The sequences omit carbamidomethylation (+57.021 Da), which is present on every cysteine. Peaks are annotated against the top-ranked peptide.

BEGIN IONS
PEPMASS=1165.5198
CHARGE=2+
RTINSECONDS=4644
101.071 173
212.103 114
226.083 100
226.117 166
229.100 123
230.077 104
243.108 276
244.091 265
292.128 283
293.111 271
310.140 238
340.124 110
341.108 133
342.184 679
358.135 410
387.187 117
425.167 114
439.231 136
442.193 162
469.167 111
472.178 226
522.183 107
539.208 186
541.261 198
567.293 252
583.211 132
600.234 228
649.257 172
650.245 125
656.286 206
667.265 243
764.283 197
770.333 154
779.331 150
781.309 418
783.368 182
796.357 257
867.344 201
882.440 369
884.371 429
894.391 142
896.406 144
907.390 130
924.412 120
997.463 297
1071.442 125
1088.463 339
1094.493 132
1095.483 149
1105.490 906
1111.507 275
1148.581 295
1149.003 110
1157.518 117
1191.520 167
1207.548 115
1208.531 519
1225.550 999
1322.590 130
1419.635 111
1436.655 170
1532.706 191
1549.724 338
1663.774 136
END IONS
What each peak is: 310.14 is y2 +QY; 425.17 is y3 +D; 539.21 is y4 +N; 667.27 is y5 +Q; 781.31 is y6 +N; 894.39 is y7 +L; 1105.49 is y9 +PN; 229.10 is b2 +MP; 342.18 is b3 +I; 439.23 is b4 +P; 567.29 is b5 +Q; 783.37 is b7 +SE; 882.44 is b8 +V; 997.46 is b9 +D; 1111.51 is b10 +N; 1225.55 is b11 +N; 1322.59 is b12 +P; 1436.66 is b13 +N; 1549.72 is b14 +L; 1663.77 is b15 +N; 292.13 is y2-H2O; 293.11 is y2-NH3; 522.18 is y4-NH3; 649.26 is y5-H2O; 650.25 is y5-NH3; 764.28 is y6-NH3; 1088.46 is y9-NH3; 1094.49 is b10-NH3; 1207.55 is b11-H2O; 1208.53 is b11-NH3; 1419.64 is b13-NH3; 1532.71 is b14-NH3; 212.10 is NP internal; 226.12 is PQ internal; 230.08 is DN internal; 243.11 is NQ internal; 244.09 is DQ internal; 358.14 is QND internal; 442.19 is PQSE internal; 472.18 is NQND internal; 541.26 is PQSEV internal; 656.29 is PQSEVD internal; 101.07 is imm Q
Possible identities:
1) MPIPQSEVDNNPNLNQNDQY, probability 98%
PTMs: none; Error: -1.3 ppm; Matched intensity: 76%; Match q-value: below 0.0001; Measured neutral mass: 2329.025 Da

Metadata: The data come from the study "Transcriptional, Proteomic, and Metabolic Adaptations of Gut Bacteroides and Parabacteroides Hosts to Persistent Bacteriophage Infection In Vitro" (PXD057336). The peptides result from digestion with trypsin. For these measurements the instrument was Orbitrap Exploris 480 and fragmentation was done by HCD.